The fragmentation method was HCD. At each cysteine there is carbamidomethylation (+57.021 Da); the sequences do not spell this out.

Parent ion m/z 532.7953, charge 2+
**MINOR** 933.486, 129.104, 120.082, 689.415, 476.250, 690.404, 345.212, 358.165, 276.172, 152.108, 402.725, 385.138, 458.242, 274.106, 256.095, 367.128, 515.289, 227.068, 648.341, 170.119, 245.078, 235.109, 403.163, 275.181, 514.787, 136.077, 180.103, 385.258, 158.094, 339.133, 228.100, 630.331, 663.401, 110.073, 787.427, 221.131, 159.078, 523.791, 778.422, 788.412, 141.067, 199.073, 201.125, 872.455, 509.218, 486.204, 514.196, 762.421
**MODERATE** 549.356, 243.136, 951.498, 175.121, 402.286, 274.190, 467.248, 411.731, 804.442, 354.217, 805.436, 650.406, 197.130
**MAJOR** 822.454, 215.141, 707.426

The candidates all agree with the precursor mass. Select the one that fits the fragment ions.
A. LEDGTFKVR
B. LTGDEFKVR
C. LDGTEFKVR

A
Totals of matched b and y ions: 14 for A, 8 for B and 7 for C.

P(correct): 99%
Fragment ions:
- y1, 175.121
- y2, 274.190
- y3, 402.286
- y4, 549.356
- y4++, 275.181
- y5, 650.406
- y6, 707.426
- y6++, 354.217
- y7, 822.454
- y7++, 411.731
- y8, 951.498
- y8++, 476.250
- b2, 243.136
- b3, 358.165
- y1-NH3, 158.094
- y3-NH3, 385.258
- y6-H2O, 689.415
- y6-NH3, 690.404
- y6-H2O++, 345.212
- y7-H2O, 804.442
- y7-H2O++, 402.725
- y8-H2O, 933.486
- y8-H2O++, 467.248
- b8-H2O, 872.455
- a2, 215.141
- parent-H2O++, 523.791
- internal GT-H2O, 141.067
- internal GT, 159.078
- internal ED-H2O, 227.068
- internal ED, 245.078
- internal DGT-H2O, 256.095
- internal DGT, 274.106
- internal FK, 276.172
- imm F, 120.082